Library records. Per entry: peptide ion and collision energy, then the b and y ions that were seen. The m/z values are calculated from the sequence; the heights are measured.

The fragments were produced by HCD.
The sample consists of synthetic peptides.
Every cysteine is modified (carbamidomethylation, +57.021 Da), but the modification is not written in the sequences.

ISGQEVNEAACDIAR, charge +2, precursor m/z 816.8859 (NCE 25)
175.119 (int. 10) "y(1)",
201.123 (int. 12) "b(2)",
246.156 (int. 17) "y(2)",
258.145 (int. 1) "b(3)",
359.240 (int. 10) "y(3)",
386.203 (int. 20) "b(4)",
474.267 (int. 13) "y(4)",
510.232 (int. 1) "y(9)(2+)",
515.246 (int. 20) "b(5)",
559.767 (int. 1) "y(10)(2+)",
614.314 (int. 23) "b(6)",
624.288 (int. 2) "y(11)(2+)",
634.298 (int. 32) "y(5)",
688.317 (int. 7) "y(12)(2+)",
705.335 (int. 48) "y(6)",
716.828 (int. 20) "y(13)(2+)",
728.357 (int. 7) "b(7)",
760.344 (int. 16) "y(14)(2+)",
776.372 (int. 57) "y(7)",
857.400 (int. 10) "b(8)",
905.415 (int. 31) "y(8)",
928.437 (int. 7) "b(9)",
999.474 (int. 5) "b(10)",
1019.457 (int. 100) "y(9)",
1118.526 (int. 46) "y(10)",
1159.505 (int. 2) "b(11)",
1247.568 (int. 33) "y(11)",
1274.532 (int. 3) "b(12)",
1375.627 (int. 2) "y(12)",
1387.616 (int. 2) "b(13)",
1432.649 (int. 6) "y(13)",
1458.653 (int. 1) "b(14)",
1519.681 (int. 3) "y(14)"

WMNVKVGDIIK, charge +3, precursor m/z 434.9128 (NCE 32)
147.113 (int. 100) "y(1)",
260.197 (int. 47) "y(2)",
318.127 (int. 9) "b(2)",
322.703 (int. 3) "y(6)(2+)",
373.281 (int. 27) "y(3)",
386.750 (int. 14) "y(7)(2+)",
432.170 (int. 12) "b(3)",
436.284 (int. 7) "y(8)(2+)",
488.308 (int. 8) "y(4)",
493.306 (int. 18) "y(9)(2+)",
531.238 (int. 7) "b(4)",
545.329 (int. 89) "y(5)",
558.826 (int. 55) "y(10)(2+)",
644.398 (int. 99) "y(6)",
758.402 (int. 2) "b(6)",
772.493 (int. 57) "y(7)",
871.561 (int. 20) "y(8)",
930.450 (int. 2) "b(8)",
985.604 (int. 9) "y(9)"

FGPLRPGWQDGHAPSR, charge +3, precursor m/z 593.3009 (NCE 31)
175.119 (int. 11) "y(1)",
205.097 (int. 14) "b(2)",
284.154 (int. 15) "y(5)(2+)",
302.150 (int. 2) "b(3)",
312.664 (int. 24) "y(6)(2+)",
359.204 (int. 40) "y(3)",
370.178 (int. 8) "y(7)(2+)",
430.241 (int. 44) "y(4)",
456.248 (int. 6) "b(8)(2+)",
520.277 (int. 6) "b(9)(2+)",
555.757 (int. 2) "y(10)(2+)",
567.300 (int. 14) "y(5)",
571.335 (int. 16) "b(5)",
604.284 (int. 18) "y(11)(2+)",
606.301 (int. 5) "b(11)(2+)",
624.321 (int. 34) "y(6)",
674.831 (int. 14) "b(12)(2+)",
682.334 (int. 14) "y(12)(2+)",
710.349 (int. 9) "b(13)(2+)",
725.409 (int. 6) "b(7)",
738.876 (int. 13) "y(13)(2+)",
739.348 (int. 37) "y(7)",
787.403 (int. 67) "y(14)(2+)",
815.914 (int. 100) "y(15)(2+)",
867.407 (int. 8) "y(8)",
911.489 (int. 10) "b(8)",
1039.547 (int. 2) "b(9)",
1154.574 (int. 15) "b(10)",
1207.560 (int. 3) "y(11)",
1211.596 (int. 8) "b(11)"